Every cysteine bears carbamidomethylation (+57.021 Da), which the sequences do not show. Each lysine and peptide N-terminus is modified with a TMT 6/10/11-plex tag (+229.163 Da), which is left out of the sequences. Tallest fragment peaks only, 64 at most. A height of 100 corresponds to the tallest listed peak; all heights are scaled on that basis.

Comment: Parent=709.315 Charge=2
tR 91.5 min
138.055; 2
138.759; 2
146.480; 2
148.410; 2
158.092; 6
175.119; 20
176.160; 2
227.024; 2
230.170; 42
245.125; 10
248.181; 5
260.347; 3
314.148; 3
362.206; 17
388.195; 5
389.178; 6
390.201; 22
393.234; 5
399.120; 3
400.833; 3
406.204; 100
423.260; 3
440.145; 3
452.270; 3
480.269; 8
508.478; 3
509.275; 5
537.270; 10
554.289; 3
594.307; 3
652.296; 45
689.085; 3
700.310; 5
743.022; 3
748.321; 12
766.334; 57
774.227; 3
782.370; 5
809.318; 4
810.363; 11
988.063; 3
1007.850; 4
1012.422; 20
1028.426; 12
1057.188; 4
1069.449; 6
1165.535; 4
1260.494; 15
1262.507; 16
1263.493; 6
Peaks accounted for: y1+ +R at 175.119; y4+ +GSS at 406.204; y8+ at 766.334; y10+ +FD at 1028.426; b1+ +C at 390.201; b2+ +F at 537.270; b3+ +D at 652.296; b5+ +GT at 810.363; b7+ +SD at 1012.422; b8+ +G at 1069.449; y1-NH3+ at 158.092; y2-NH3+ at 245.125; y4-H2O+ at 388.195; y4-NH3+ at 389.178; y8-H2O+ at 748.321; a1+ at 362.206; a2+ at 509.275; a5+ at 782.370; precursor-H2O++ at 700.310; cleaved tag at 230.170
Candidate sequences:
1. CFDGTSDGSSR	very strong
Mods: only the fixed ones | Monoisotopic mass: 1416.6142 Da | Share of listed intensity explained: 77% | Protein's organism: Homo sapiens

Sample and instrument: In terms of species, the sample is from Homo sapiens. Recorded for this sample: material: lung tissue; clinical group: never-smoker lung adenocarcinoma without EGFR or ALK alteration; extract: tryptic peptides, high-pH reversed-phase fraction, global proteome; fraction: 21. Proteolysis: trypsin. Spectra were acquired by HCD fragmentation; the instrument was Q Exactive.